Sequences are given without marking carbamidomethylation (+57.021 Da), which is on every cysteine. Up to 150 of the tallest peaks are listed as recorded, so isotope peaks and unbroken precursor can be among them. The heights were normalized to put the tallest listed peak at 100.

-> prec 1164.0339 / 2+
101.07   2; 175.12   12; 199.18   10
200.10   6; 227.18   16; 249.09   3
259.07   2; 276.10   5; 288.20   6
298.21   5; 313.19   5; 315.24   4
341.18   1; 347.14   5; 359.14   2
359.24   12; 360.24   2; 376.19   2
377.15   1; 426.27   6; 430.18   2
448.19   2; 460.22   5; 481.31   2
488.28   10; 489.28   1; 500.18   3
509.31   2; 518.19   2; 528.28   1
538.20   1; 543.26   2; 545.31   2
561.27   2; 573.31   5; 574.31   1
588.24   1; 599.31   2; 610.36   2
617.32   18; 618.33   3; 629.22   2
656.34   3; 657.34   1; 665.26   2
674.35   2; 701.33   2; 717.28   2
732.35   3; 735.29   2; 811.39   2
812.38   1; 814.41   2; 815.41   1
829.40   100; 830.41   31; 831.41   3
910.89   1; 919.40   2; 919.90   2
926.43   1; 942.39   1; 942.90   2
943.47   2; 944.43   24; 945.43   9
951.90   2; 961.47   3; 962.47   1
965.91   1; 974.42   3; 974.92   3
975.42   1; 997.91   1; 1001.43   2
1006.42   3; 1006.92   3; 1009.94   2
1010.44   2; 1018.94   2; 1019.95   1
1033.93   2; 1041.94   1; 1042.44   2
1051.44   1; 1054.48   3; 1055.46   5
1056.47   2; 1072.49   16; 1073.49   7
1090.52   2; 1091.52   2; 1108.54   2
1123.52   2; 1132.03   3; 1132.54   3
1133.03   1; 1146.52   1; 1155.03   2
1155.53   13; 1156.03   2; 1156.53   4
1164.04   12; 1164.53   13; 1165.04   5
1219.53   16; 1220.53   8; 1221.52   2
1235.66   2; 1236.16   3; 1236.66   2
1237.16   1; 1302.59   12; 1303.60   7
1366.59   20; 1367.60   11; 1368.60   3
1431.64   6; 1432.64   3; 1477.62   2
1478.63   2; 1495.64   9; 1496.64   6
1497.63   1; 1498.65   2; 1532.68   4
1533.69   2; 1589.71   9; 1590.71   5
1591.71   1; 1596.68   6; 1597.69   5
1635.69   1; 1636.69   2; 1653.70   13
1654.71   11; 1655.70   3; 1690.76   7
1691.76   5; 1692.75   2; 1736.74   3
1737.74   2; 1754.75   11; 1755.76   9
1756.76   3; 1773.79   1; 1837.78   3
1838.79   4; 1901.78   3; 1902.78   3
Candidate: ILAQM(+15.99)TGTEFM(+15.99)QDPDEEALR
ID confidence: 99%
Modified residues: oxidation on M5 and oxidation on M11 | Precursor error: +3.2 ppm | Bond coverage: 18 of 19 | Source protein: LIM domain-binding protein 3 (LDB3, O75112) | Residues: 277-296 | Organism: Homo sapiens
Assigned peaks:
m/z 175.12: y1
m/z 288.20: y2
m/z 359.24: y3
m/z 488.28: y4
m/z 617.32: y5
m/z 732.35: y6
m/z 829.40: y7
m/z 944.43: y8
m/z 1072.49: y9
m/z 1219.53: y10
m/z 1366.59: y11
m/z 1495.64: y12
m/z 1596.68: y13
m/z 1653.70: y14
m/z 1754.75: y15
m/z 1901.78: y16
m/z 227.18: b2
m/z 298.21: b3
m/z 426.27: b4
m/z 573.31: b5
m/z 674.35: b6
m/z 961.47: b9
m/z 1108.54: b10
m/z 1498.65: b13
m/z 599.31: y5-H2O
m/z 811.39: y7-H2O
m/z 812.38: y7-NH3
m/z 926.43: y8-H2O
m/z 1054.48: y9-H2O
m/z 1055.46: y9-NH3
m/z 1155.53: y10-CH4SO
m/z 1302.59: y11-CH4SO
m/z 1431.64: y12-CH4SO
m/z 1477.62: y12-H2O
m/z 1532.68: y13-CH4SO
m/z 1589.71: y14-CH4SO
m/z 1635.69: y14-H2O
m/z 1636.69: y14-NH3
m/z 1690.76: y15-CH4SO
m/z 1736.74: y15-H2O
m/z 1837.78: y16-CH4SO
m/z 942.39: y16-H2O++
m/z 1006.42: y17-H2O++
m/z 1041.94: y18-H2O++
m/z 509.31: b5-CH4SO
m/z 610.36: b6-CH4SO
m/z 656.34: b6-H2O
m/z 814.41: b8-H2O
m/z 1090.52: b10-H2O
m/z 199.18: a2
m/z 545.31: a5
m/z 1132.03: precursor-CH4SO++
m/z 1155.03: precursor-H2O++
m/z 200.10: internal AQ
m/z 249.09: internal M(+15.99)T
m/z 276.10: internal QM(+15.99)
m/z 313.19: internal LAQ
m/z 347.14: internal AQM(+15.99)
m/z 359.14: internal QM(+15.99)T-H2O
m/z 377.15: internal QM(+15.99)T
m/z 448.19: internal AQM(+15.99)T
m/z 460.22: internal LAQM(+15.99)
m/z 538.20: internal FM(+15.99)QD
m/z 101.07: immonium Q
m/z 360.24: y3 isotope
m/z 489.28: y4 isotope
m/z 574.31: b5 isotope
m/z 618.33: y5 isotope
m/z 815.41: b8-H2O isotope
m/z 830.41: y7 isotope
m/z 831.41: y7 2nd isotope
m/z 942.90: y16-H2O++ isotope
m/z 945.43: y8 isotope
m/z 962.47: b9 isotope
m/z 1006.92: y17-H2O++ isotope
m/z 1042.44: y18-H2O++ isotope
m/z 1056.47: y9-NH3 isotope
m/z 1073.49: y9 isotope
m/z 1091.52: b10-H2O isotope
m/z 1132.54: precursor-CH4SO++ isotope
m/z 1133.03: precursor-CH4SO++ 2nd isotope
m/z 1156.53: y10-CH4SO isotope
m/z 1220.53: y10 isotope
m/z 1221.52: y10 2nd isotope
m/z 1303.60: y11-CH4SO isotope
m/z 1367.60: y11 isotope
m/z 1368.60: y11 2nd isotope
m/z 1432.64: y12-CH4SO isotope
m/z 1478.63: y12-H2O isotope
m/z 1496.64: y12 isotope
m/z 1497.63: y12 2nd isotope
m/z 1533.69: y13-CH4SO isotope
m/z 1590.71: y14-CH4SO isotope
m/z 1591.71: y14-CH4SO 2nd isotope
m/z 1597.69: y13 isotope
m/z 1654.71: y14 isotope
m/z 1655.70: y14 2nd isotope
m/z 1691.76: y15-CH4SO isotope
m/z 1692.75: y15-CH4SO 2nd isotope
m/z 1737.74: y15-H2O isotope
m/z 1755.76: y15 isotope
m/z 1756.76: y15 2nd isotope
m/z 1838.79: y16-CH4SO isotope
m/z 1902.78: y16 isotope

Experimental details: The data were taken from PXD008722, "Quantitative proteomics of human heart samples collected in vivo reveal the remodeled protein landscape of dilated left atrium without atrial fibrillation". Organism(s): Homo sapiens. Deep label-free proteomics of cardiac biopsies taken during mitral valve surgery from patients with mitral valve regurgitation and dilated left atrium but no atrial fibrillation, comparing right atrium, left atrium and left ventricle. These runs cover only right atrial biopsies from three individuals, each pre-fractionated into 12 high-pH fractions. Recorded for this sample: material: right atrium biopsy; clinical group: mitral valve regurgitation; fraction: 11. enzyme=trypsin. Instrument: Q Exactive; fragmentation: HCD.